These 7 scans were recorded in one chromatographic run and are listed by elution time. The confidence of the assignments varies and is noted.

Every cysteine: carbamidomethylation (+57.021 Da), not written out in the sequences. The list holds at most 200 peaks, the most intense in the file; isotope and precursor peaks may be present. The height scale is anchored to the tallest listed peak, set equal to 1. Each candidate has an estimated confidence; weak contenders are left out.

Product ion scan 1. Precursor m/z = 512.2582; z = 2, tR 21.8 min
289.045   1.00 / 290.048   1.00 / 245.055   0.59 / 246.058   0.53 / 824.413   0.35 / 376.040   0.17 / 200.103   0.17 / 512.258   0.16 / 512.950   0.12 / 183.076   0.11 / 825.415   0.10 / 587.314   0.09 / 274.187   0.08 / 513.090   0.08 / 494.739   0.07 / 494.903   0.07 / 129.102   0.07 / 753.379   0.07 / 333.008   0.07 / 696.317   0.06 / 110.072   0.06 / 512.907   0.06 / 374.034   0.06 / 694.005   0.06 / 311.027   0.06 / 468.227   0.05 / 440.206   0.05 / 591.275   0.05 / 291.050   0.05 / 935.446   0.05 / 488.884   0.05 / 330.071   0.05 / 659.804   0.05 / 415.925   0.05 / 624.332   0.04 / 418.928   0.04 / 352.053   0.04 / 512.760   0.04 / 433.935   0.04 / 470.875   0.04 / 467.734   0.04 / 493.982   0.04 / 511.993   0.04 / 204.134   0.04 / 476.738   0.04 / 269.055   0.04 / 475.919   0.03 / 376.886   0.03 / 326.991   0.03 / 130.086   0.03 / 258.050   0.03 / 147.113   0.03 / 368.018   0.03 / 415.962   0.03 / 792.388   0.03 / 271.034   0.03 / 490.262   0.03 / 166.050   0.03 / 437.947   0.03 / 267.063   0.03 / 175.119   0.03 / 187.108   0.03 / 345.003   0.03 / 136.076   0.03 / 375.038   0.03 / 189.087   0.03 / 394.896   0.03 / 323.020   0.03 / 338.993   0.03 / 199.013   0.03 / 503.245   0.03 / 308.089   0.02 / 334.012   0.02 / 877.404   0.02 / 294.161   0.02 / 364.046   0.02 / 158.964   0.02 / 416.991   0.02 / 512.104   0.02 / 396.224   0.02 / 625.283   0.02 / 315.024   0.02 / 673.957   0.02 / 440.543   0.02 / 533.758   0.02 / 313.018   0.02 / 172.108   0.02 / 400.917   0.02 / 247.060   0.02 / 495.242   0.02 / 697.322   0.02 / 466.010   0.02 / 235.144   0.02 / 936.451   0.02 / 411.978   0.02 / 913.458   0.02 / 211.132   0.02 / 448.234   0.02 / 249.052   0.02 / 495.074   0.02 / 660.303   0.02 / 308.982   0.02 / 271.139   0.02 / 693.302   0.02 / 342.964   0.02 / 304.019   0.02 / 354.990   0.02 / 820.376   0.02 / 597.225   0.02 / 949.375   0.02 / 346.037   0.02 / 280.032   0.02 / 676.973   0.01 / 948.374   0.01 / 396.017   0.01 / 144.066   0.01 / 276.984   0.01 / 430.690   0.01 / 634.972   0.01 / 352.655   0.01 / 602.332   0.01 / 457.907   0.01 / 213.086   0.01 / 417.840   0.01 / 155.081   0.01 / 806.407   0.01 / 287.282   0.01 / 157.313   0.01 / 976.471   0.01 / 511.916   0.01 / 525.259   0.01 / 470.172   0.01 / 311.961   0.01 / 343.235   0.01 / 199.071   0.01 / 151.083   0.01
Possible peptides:
#1 AQAEVEGLGK plus a sodium ion in place of a proton (+21.982 Da), site not determined [90%]
Neutral mass: 1022.502 Da
Fragment matches: 147.113 -> y1; 204.134 -> y2; 525.259 -> y5; 624.332 -> y6; 753.379 -> y7; 824.413 -> y8; 476.738 -> y9++; 200.103 -> b2; 271.139 -> b3; 820.376 -> b8; 877.404 -> b9; 129.102 -> y1-H2O; 130.086 -> y1-NH3; 187.108 -> y2-NH3; 806.407 -> y8-H2O; 935.446 -> y9-NH3; 467.734 -> y9-H2O++; 468.227 -> y9-NH3++; 183.076 -> b2-NH3; 172.108 -> a2; 792.388 -> a8; 512.258 -> p++; 512.760 -> p++ isotope; 825.415 -> y8 isotope; 936.451 -> y9-NH3 isotope

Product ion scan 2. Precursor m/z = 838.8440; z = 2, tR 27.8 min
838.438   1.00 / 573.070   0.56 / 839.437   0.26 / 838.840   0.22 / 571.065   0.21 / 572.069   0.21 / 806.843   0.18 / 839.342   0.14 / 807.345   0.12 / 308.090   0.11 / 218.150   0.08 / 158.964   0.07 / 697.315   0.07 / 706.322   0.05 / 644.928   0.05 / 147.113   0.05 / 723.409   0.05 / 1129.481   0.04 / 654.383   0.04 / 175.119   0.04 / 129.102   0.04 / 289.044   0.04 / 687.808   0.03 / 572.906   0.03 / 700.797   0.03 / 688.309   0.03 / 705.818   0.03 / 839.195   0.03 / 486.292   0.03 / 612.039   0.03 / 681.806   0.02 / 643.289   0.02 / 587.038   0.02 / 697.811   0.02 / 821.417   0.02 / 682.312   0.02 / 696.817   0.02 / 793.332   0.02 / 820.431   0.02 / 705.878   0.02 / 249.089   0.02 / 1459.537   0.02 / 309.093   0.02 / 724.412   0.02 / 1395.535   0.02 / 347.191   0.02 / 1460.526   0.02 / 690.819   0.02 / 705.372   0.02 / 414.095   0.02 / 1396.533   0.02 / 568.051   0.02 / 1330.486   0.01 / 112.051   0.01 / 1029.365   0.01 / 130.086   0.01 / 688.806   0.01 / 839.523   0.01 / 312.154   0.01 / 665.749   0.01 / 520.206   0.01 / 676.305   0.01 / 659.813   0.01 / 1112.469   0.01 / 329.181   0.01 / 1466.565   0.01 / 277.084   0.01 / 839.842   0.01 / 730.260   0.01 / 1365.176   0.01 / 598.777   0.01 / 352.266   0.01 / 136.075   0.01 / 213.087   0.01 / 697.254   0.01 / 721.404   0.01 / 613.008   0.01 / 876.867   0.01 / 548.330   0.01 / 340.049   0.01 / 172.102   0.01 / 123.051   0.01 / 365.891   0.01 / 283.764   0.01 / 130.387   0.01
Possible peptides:
#1 M[Oxidation]EDGVGCLETAEEAK and a sodium ion in place of a proton (+21.982 Da), position not fixed by the fragments [40%]
Neutral mass: 1675.673 Da
Fragment matches: 147.113 -> y1; 218.150 -> y2; 347.191 -> y3; 700.797 -> y13++; 277.084 -> b2; 414.095 -> b3; 1029.365 -> b9; 1330.486 -> b12; 1459.537 -> b13; 129.102 -> y1-H2O; 130.086 -> y1-NH3; 329.181 -> y3-H2O; 213.087 -> b2-CH4SO; 1395.535 -> b13-CH4SO; 1466.565 -> b14-CH4SO; 249.089 -> a2; 806.843 -> p-CH4SO++; 838.840 -> p++; 807.345 -> p-CH4SO++ isotope; 839.342 -> p++ isotope; 839.842 -> p++ 2nd isotope; 1396.533 -> b13-CH4SO isotope

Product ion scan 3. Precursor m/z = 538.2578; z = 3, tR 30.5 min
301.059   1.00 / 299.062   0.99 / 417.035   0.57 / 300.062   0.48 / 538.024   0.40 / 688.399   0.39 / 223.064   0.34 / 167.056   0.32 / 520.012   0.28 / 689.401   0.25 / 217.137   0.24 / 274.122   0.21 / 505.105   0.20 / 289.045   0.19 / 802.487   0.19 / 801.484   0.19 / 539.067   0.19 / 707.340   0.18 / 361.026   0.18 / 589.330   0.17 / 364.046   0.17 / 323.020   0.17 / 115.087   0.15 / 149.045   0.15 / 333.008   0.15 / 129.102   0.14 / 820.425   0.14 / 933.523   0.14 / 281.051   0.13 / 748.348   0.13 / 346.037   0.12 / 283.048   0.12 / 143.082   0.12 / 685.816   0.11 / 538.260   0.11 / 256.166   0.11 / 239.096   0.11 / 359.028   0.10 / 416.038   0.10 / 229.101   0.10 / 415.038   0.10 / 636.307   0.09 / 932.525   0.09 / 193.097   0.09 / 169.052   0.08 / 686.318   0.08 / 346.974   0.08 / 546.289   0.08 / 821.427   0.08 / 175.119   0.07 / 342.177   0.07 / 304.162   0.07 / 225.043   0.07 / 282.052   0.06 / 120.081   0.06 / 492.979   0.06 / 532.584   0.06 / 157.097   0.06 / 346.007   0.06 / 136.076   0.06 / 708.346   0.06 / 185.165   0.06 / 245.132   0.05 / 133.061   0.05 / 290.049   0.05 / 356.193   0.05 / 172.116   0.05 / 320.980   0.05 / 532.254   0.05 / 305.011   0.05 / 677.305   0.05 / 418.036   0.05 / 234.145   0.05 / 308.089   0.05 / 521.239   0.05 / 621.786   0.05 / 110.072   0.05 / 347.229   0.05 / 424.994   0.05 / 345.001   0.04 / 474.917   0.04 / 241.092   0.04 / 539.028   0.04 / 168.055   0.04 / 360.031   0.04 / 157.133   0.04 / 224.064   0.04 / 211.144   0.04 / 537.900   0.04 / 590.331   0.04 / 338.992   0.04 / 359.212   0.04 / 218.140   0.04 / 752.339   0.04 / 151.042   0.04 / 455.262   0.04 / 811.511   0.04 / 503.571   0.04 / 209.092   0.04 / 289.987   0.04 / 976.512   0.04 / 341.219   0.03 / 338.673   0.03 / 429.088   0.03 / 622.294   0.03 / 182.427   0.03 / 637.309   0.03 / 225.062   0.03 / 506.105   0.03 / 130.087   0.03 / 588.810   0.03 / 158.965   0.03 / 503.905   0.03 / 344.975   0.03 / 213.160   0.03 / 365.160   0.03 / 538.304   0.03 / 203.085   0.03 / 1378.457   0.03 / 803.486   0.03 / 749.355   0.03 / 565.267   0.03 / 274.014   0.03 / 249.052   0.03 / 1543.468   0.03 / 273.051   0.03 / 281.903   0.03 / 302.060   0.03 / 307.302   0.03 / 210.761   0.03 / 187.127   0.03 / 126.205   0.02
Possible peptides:
#1 NKQEVMISDLEER plus a sodium ion in place of a proton (+21.982 Da), site not determined [40%]
Neutral mass: 1611.752 Da
Fragment matches: 175.119 -> y1; 304.162 -> y2; 546.289 -> y4; 748.348 -> y6; 621.786 -> y10++; 685.816 -> y11++; 752.339 -> b6; 677.305 -> y11-NH3++; 532.254 -> p-H2O+++; 532.584 -> p-NH3+++; 538.260 -> p+++; 622.294 -> y10++ isotope; 686.318 -> y11++ isotope; 749.355 -> y6 isotope

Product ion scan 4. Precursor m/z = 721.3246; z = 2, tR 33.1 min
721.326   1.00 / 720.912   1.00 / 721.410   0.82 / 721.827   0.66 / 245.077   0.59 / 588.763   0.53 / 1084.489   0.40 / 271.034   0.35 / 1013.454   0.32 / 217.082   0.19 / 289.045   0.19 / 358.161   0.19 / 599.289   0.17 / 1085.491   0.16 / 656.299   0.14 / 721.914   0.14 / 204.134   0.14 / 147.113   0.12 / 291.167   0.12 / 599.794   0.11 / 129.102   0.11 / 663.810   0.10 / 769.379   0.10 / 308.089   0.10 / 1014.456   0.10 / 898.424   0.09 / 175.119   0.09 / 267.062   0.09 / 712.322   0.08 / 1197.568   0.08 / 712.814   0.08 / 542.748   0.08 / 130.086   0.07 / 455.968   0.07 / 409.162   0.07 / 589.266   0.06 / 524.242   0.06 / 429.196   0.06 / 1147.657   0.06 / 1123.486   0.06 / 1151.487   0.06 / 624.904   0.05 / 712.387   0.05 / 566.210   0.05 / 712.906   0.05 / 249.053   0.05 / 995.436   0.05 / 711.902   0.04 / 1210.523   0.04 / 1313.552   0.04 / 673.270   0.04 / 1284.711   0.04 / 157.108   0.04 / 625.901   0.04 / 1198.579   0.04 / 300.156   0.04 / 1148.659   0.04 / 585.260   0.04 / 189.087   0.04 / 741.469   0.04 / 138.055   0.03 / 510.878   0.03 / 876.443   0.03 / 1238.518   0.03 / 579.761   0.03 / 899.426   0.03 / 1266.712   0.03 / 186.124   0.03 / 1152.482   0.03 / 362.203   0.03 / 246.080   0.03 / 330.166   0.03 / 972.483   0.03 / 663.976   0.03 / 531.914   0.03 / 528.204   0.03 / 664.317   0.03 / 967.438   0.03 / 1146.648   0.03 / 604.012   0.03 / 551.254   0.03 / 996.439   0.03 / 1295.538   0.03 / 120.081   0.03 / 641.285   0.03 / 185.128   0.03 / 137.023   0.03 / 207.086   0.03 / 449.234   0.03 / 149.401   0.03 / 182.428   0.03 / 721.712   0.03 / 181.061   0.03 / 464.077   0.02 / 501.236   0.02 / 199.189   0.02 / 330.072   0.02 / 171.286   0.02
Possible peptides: unassigned
Neutral mass: 1440.635 Da

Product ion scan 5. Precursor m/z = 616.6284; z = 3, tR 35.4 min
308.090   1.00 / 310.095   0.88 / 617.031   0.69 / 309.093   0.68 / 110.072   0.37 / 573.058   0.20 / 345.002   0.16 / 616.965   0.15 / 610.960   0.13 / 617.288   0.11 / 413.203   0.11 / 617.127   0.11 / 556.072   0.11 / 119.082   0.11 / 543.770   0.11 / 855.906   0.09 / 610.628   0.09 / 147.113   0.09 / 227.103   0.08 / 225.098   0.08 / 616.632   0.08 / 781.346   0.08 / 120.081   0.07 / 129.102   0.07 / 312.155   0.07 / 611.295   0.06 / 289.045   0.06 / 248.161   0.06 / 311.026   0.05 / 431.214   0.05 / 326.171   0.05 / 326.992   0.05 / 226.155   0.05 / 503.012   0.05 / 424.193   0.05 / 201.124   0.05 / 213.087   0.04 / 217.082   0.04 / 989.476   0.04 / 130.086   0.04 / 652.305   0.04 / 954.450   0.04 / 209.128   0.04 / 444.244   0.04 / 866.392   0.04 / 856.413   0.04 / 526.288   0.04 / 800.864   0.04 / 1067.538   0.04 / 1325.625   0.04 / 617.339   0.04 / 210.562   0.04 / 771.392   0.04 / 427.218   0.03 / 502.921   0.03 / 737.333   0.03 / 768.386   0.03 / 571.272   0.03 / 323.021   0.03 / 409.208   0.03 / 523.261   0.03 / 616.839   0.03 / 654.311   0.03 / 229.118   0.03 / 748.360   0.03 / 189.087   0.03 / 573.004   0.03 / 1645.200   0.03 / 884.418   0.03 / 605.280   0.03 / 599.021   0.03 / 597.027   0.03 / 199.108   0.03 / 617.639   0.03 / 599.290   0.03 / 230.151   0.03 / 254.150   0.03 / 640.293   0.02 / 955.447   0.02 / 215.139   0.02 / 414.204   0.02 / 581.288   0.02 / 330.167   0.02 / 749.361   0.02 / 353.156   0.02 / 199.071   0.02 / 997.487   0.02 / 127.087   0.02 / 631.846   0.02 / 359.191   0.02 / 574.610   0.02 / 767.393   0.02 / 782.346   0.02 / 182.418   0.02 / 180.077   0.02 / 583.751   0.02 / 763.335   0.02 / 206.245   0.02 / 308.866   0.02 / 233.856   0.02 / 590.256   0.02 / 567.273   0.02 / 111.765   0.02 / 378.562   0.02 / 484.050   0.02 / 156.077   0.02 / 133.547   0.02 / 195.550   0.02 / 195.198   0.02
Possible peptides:
#1 HSQAVEELADQLEQTK with a sodium ion in place of a proton (+21.982 Da) (unlocalised) [90%]
Neutral mass: 1846.863 Da
Fragment matches: 147.113 -> y1; 248.161 -> y2; 768.386 -> y6; 954.450 -> y8; 1067.538 -> y9; 1325.625 -> y11; 748.360 -> y13++; 855.906 -> y15++; 225.098 -> b2; 353.156 -> b3; 424.193 -> b4; 523.261 -> b5; 652.305 -> b6; 781.346 -> b7; 800.864 -> b14++; 129.102 -> y1-H2O; 130.086 -> y1-NH3; 230.151 -> y2-H2O; 359.191 -> y3-NH3; 312.155 -> y5-NH3++; 866.392 -> y7-NH3; 654.311 -> y11-H2O++; 763.335 -> b7-H2O; 610.628 -> p-H2O+++; 610.960 -> p-NH3+++; 616.632 -> p+++; 110.072 -> imm(H); 611.295 -> p-NH3+++ isotope; 616.965 -> p+++ isotope; 782.346 -> b7 isotope; 856.413 -> y15++ isotope; 955.447 -> y8 isotope

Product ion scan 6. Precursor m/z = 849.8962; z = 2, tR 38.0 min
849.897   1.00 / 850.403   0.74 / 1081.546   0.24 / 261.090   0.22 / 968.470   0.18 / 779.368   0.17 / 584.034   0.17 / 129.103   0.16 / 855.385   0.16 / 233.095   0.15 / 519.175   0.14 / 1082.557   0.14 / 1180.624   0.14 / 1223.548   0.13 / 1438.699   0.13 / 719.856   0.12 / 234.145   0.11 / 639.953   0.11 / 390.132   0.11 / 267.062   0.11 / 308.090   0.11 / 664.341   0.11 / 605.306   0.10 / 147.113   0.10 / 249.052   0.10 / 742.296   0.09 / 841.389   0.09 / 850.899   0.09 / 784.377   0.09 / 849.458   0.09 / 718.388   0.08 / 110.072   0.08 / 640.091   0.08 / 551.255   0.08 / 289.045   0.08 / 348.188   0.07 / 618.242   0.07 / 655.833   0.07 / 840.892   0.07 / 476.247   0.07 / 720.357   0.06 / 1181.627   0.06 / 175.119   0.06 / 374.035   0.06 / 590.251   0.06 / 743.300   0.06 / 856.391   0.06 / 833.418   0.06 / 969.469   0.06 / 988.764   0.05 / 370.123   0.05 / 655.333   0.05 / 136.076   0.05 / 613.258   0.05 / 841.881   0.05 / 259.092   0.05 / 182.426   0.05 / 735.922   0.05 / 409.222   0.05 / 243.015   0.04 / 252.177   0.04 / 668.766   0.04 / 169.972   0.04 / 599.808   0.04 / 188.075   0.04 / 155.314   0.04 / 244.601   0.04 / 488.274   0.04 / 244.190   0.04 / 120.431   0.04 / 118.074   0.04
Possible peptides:
#1 MEEEVLLLEDQNSK + a sodium ion in place of a proton (+21.982 Da) (site open) [90%]
Neutral mass: 1697.778 Da
Fragment matches: 147.113 -> y1; 234.145 -> y2; 348.188 -> y3; 476.247 -> y4; 613.258 -> y5; 742.296 -> y6; 855.385 -> y7; 968.470 -> y8; 1081.546 -> y9; 1180.624 -> y10; 655.333 -> y11++; 1438.699 -> y12; 719.856 -> y12++; 784.377 -> y13++; 261.090 -> b2; 390.132 -> b3; 519.175 -> b4; 618.242 -> b5; 1223.548 -> b10; 129.103 -> y1-H2O; 233.095 -> a2; 590.251 -> a5; 840.892 -> p-H2O++; 841.389 -> p-NH3++; 849.897 -> p++; 259.092 -> int EE; 655.833 -> y11++ isotope; 720.357 -> y12++ isotope; 743.300 -> y6 isotope; 850.403 -> p++ isotope; 850.899 -> p++ 2nd isotope; 856.391 -> y7 isotope; 969.469 -> y8 isotope; 1082.557 -> y9 isotope; 1181.627 -> y10 isotope

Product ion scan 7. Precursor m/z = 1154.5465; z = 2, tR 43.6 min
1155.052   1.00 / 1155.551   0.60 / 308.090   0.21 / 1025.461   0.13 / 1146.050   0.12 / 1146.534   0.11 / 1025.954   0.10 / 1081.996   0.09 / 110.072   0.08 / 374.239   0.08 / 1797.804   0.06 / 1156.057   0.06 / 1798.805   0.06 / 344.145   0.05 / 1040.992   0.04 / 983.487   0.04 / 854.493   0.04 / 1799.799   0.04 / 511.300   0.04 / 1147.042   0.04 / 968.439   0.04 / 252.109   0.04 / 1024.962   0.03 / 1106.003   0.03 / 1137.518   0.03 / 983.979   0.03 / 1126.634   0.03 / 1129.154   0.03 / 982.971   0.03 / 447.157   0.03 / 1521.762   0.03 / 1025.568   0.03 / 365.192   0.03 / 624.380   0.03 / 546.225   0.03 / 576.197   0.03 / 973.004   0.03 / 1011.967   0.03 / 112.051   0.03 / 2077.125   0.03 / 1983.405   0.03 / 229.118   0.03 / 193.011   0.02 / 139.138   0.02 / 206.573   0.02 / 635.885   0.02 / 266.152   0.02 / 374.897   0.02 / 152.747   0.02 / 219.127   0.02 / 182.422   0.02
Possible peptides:
#1 VEDMAELTCLNEASVLHNLK and a sodium ion in place of a proton (+21.982 Da), position not fixed by the fragments [40%]
Neutral mass: 2307.078 Da
Fragment matches: 374.239 -> y3; 511.300 -> y4; 624.380 -> y5; 982.971 -> y17++; 229.118 -> b2; 344.145 -> b3; 546.225 -> b5; 1797.804 -> b16; 1024.962 -> b18++; 1146.050 -> p-NH3++; 365.192 -> int LHN; 447.157 -> int EDMA; 110.072 -> imm(H); 1798.805 -> b16 isotope; 1799.799 -> b16 2nd isotope

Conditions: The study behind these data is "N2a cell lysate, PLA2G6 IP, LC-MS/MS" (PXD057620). The analysed material came from Mus musculus. The study asks how the Parkinson's disease gene PLA2G6 maintains ER-mitochondria contacts. To find its binding partners, PLA2G6 was immunoprecipitated from mouse N2a neuroblastoma cell lysates, with an IgG pull-down as negative control, and the bound proteins were identified by LC-MS/MS. N2a lysate (1% NP-40) immunoprecipitated with anti-PLA2G6 or IgG on protein G beads; in-gel trypsin digestion; EASY nLC-1200 with 60 min gradient; Q Exactive HF-X, DDA top-20 HCD; Proteome Discoverer search. enzyme=trypsin. The fragments were produced by HCD.